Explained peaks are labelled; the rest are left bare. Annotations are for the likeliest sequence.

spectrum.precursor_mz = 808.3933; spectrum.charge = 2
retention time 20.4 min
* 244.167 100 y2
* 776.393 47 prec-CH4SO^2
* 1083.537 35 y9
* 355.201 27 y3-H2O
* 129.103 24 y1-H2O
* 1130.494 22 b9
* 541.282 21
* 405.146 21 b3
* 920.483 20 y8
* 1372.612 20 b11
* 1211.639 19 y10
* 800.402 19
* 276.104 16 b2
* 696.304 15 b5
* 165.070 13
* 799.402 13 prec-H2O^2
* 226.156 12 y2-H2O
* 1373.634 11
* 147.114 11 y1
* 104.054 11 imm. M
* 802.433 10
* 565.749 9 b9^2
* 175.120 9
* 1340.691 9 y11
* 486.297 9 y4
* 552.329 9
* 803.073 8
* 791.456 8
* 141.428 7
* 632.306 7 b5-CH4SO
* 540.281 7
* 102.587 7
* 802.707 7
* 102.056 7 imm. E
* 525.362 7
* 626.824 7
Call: M[Oxidation]QEKYSFAEIEPK
Estimated confidence: high, 99%
Other candidates: none
Modifications: oxidation on M1
Share of listed intensity explained: 75%
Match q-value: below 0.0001
Protein's organism: Acididesulfobacillus acetoxydans
Precursor neutral mass: 1614.772 Da
Order taken from the database: M1-Q2, S6-E9, I10-E11

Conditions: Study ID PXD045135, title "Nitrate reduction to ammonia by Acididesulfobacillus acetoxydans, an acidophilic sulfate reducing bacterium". Derived from Acididesulfobacillus acetoxydans. Sample details: strain: DSM 29876; material: cells; medium: anoxic basal medium with glycerol and yeast extract; time: mid-exponential phase; treatment: sulfate as electron acceptor (20 mM sulfate). Proteolysis was carried out with trypsin. Acquisition details: instrument Orbitrap Exploris 480, fragmentation HCD.